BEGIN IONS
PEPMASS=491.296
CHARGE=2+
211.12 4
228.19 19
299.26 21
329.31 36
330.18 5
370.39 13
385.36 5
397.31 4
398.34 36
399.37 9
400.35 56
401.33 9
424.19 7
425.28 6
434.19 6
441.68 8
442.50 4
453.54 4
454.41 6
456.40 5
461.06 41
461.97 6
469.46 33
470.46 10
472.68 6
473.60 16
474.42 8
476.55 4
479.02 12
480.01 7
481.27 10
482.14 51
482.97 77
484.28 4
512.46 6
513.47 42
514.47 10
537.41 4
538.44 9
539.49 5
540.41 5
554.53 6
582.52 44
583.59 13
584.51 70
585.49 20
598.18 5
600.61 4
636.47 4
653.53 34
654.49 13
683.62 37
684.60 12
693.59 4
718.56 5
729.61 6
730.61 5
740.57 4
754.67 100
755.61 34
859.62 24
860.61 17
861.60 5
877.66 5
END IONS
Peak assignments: 329.31 = y3, 400.35 = y4, 513.47 = y5, 584.51 = y6, 683.62 = y7, 754.67 = y8, 228.19 = b2, 299.26 = b3, 398.34 = b4, 469.46 = b5, 582.52 = b6, 653.53 = b7, 636.47 = b7-NH3, 370.39 = a4, 554.53 = a6, 482.14 = prec-H2O^2, 399.37 = b4 M+1, 401.33 = y4 M+1, 470.46 = b5 M+1, 514.47 = y5 M+1, 583.59 = b6 M+1, 585.49 = y6 M+1, 654.49 = b7 M+1, 684.60 = y7 M+1, 755.61 = y8 M+1
Best candidate: VQAVALAPGR [high]
PTMs: none | Chemical formula: C43H76N14O12 | Theoretical neutral mass: 980.5767 Da | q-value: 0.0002 | Measured neutral mass: 980.577 Da

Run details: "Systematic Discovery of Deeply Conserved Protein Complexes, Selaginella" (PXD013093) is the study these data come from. The sample was obtained from Selaginella moellendorffii. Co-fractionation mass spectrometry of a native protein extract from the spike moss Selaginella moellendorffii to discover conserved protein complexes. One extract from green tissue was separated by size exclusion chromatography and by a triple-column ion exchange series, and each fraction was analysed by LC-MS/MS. Experimental condition: run type: fraction series; material: green tissue; extract: native protein extract, size exclusion chromatography; fraction: SEC fraction 23. Proteins were cut into peptides with trypsin. The measurements were made on Orbitrap Fusion Lumos. Fragment m/z values are accurate only to about 0.5.